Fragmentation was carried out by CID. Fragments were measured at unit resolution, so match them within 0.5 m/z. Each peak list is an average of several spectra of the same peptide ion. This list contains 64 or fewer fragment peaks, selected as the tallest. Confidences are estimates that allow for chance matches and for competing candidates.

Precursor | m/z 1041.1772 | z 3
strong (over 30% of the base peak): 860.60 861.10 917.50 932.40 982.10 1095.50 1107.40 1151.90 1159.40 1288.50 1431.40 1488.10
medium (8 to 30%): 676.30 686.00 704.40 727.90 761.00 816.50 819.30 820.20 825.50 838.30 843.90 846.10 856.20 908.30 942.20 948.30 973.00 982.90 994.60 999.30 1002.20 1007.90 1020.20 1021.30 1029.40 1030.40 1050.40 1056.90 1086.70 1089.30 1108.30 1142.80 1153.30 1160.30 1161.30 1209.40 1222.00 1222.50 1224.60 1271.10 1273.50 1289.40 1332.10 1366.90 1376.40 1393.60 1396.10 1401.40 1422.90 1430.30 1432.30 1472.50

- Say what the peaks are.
  704.40 y6; 819.30 y7 +D; 932.40 y8 +L; 1159.40 y10 +LN; 1288.50 y11 +E; 1007.90 y19^2+; 1107.40 b10; 761.00 b15^2+; 825.50 b16^2+ +E; 860.60 b17^2+ +A; 917.50 b18^2+ +L; 982.10 b19^2+ +E; 1095.50 b21^2+ +LN; 1151.90 b22^2+ +L; 1209.40 b23^2+ +D; 1431.40 b27^2+; 1488.10 b28^2+ +I; 1273.50 b12-H2O; 908.30 b18-H2O^2+; 973.00 b19-H2O^2+; 1029.40 y9-NH3 or b20-H2O^2+; 820.20 y7 M+1; 1108.30 b10 M+1; 1160.30 y10 M+1; 1289.40 y11 M+1

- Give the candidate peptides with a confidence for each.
  * ESHSHESLLSPSSAAEALELNLDEDSIIK - 0.99

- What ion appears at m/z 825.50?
  The peak at m/z 825.50 belongs to b16^2+, i.e. the first 16 residues (ESHSHESLLSPSSAAE), charge 2+.

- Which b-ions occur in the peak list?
  b10, b15, b16, b17, b18, b19, b21, b22, b23, b27 and b28.